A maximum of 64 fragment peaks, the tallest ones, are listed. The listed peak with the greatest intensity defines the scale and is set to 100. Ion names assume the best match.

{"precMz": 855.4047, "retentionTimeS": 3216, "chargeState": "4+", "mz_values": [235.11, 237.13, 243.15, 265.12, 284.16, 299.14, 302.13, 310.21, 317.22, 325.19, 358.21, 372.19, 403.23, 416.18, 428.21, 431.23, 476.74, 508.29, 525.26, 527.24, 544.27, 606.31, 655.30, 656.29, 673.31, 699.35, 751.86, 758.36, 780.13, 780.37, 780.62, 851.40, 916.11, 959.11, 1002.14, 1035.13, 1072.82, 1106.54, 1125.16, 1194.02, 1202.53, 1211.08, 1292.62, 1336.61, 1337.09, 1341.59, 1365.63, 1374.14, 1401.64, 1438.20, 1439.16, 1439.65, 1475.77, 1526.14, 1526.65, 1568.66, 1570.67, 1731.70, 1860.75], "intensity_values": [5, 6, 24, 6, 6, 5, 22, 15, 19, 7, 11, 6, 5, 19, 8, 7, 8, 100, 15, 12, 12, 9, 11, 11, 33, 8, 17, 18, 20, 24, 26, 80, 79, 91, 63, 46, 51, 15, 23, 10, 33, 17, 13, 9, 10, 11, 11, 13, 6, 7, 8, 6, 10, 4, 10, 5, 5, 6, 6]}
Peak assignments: y_3 (317.22), y_10^2 (508.29), y_17^3 (606.31), y_24^3 (916.11), y_25^3 (959.11), y_27^4 (780.13), b_3 (302.13), b_4 (416.18), b_5 (544.27), b_6 (673.31), b_20^2 (1202.53), y_4-NH3 (431.23), b_5-NH3 (527.24), b_6-H2O (655.30), b_6-NH3 (656.29), b_20-NH3^2 (1194.02), int(NK) (243.15), int(YT) (265.12), int(NKE) (372.19), y_27^4 13C (780.37), y_27^4 13C2 (780.62)
Candidates, best first:
1. SDVNKEYYTQNMEREISNSDGTRPVGMLGK - weak

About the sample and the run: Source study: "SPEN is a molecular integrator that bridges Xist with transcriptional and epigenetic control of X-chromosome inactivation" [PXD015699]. Organism(s): Mus musculus. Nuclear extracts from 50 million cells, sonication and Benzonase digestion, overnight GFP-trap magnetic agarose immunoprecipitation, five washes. Sample conditions: material: nuclear extract; extract: GFP-trap immunoprecipitate. Cleavage enzyme: trypsin. The mass spectrometer used was Q Exactive HF-X, with HCD as the fragmentation method.